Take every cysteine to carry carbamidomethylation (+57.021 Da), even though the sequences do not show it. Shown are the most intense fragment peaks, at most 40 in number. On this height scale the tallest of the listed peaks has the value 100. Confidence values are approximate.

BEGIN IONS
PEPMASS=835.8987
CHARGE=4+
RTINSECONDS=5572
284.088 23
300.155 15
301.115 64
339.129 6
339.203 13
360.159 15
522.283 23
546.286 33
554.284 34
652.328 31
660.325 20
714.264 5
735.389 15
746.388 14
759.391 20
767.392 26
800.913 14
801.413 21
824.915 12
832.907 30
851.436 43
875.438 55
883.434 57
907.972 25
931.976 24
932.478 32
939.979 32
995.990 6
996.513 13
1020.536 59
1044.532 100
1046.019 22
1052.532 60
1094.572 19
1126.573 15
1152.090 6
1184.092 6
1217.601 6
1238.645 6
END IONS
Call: GNEMAEVLMDFPQLTMTLPDGREESVM(+15.99)KR
Confidence: 0.35
Other contenders: GNEMAEVLM(+15.99)DFPQLTMTLPDGREESVMKR, 0.30; GNEMAEVLMDFPQLTM(+15.99)TLPDGREESVMKR, 0.20; GNEM(+15.99)AEVLMDFPQLTMTLPDGREESVMKR, 0.05
Observed mass: 3339.566 Da
Peak assignments (first sequence):
554.284 → y9++
660.325 → y11++
767.392 → y13++
832.907 → y14++
883.434 → y15++
939.979 → y16++
1052.532 → y18++
301.115 → b3+
522.283 → y9-CH4SO++
735.389 → y13-CH4SO++
800.913 → y14-CH4SO++
851.436 → y15-CH4SO++
907.972 → y16-CH4SO++
1020.536 → y18-CH4SO++
284.088 → b3-NH3+
300.155 → internal-AEV
339.203 → internal-PQL
360.159 → internal-LMD
801.413 → y14-CH4SO++ isotope

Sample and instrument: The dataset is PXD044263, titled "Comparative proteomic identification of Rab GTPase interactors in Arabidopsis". Sample organism: Arabidopsis thaliana. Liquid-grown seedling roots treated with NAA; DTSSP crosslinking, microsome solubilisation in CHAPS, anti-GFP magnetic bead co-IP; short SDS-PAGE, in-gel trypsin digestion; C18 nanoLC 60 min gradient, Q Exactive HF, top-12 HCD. enzyme=trypsin.